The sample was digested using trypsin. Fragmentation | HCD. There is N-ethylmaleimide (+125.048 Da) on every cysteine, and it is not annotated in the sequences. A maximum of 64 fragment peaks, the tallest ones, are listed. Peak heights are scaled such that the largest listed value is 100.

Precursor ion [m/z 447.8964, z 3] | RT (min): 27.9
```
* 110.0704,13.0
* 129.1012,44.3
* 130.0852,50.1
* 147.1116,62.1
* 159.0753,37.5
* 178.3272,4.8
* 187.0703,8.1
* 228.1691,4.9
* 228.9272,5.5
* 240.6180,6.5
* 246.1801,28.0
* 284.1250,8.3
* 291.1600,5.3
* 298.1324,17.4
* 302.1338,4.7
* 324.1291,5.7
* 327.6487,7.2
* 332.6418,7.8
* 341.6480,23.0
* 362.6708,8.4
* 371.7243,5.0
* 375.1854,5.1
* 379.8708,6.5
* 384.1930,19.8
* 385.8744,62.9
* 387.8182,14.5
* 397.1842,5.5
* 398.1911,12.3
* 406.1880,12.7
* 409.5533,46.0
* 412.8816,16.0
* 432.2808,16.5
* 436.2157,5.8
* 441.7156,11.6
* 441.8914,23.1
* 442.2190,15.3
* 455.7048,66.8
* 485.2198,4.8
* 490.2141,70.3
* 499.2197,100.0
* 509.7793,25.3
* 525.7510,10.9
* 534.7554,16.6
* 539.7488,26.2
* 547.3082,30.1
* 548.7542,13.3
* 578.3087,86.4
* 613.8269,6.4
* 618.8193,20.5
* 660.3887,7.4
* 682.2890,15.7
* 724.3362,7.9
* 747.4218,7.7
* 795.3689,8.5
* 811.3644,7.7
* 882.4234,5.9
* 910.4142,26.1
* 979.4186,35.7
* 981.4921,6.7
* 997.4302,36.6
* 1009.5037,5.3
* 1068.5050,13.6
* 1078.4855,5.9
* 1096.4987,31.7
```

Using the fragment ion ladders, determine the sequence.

Precursor neutral mass is 1340.667 Da (m/z 447.8964, charge state 3+).

Here is the y series, read from the C-terminus and starting from water plus a proton (19.018):
y1 147.1116: +128.0938 = K
y2 246.1801: +99.0685 = V
y4 432.2808: +186.1007 = a gap, perhaps S + V
y5 547.3082: +115.0274 = D
y6 660.3887: +113.0805 = L/I
y7 747.4218: +87.0331 = S
Gap between the last y ion and the whole peptide (MH+): 594.25 = a gap of unknown composition

The b ladder begins at 1.007 (a proton) and is read from the N-terminus:
b ion 187.0703: +186.0630 = a gap, perhaps W, or A + D, or E + G
b ion 324.1291: +137.0588 = H
b ion 682.2890: +358.1599 = a gap of unknown composition
b ion 795.3689: +113.0799 = L/I
b ion 997.4302: +202.0613 = a gap, perhaps A + M, or D + S
b ion 1096.4987: +99.0685 = V
Final b -> MH+ less water: 227.17 = a gap, perhaps K + V

b 324.1291 plus y 747.4218 differs from the neutral mass plus two protons by 271.13 = a gap, perhaps D + R
b 997.4302 plus y 432.2808 differs from the neutral mass plus two protons by 87.03 = S

The steps fix <gap 186.0630>H<gap 271.13>SLDSVVK, where a mass stands for residues that they leave open. Each L may be isoleucine.

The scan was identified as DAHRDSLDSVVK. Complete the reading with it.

186.0630 Da is DA, whose residues add up to 186.064.
271.13 Da is RD, whose residues add up to 271.128.
The peptide's calculated mass is 1340.668 Da.

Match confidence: 99%
Peak labels: immonium H at 110.0704; y1-H2O at 129.1012; y1-NH3 at 130.0852; y1 at 147.1116; a2 at 159.0753; b2 at 187.0703; y2-H2O at 228.1691; b4^2 at 240.6180; y2 at 246.1801; int DSV-H2O at 284.1250; b5^2 at 298.1324; int DSV at 302.1338; b3 at 324.1291; b6-H2O^2 at 332.6418; b6^2 at 341.6480; y10^3 at 385.8744; b7^2 at 398.1911; y11^3 at 409.5533; y4 at 432.2808; p-H2O^3 at 441.8914; p-NH3^3 at 442.2190; b8^2 at 455.7048; b9-H2O^2 at 490.2141; b9^2 at 499.2197; y9^2 at 509.7793; b10-H2O^2 at 539.7488; y5 at 547.3082; b10^2 at 548.7542; y10^2 at 578.3087; y11^2 at 613.8269; y6 at 660.3887; b6 at 682.2890; y7 at 747.4218; b7 at 795.3689; b9-H2O at 979.4186; b9 at 997.4302; a10 at 1068.5050; b10-H2O at 1078.4855; b10 at 1096.4987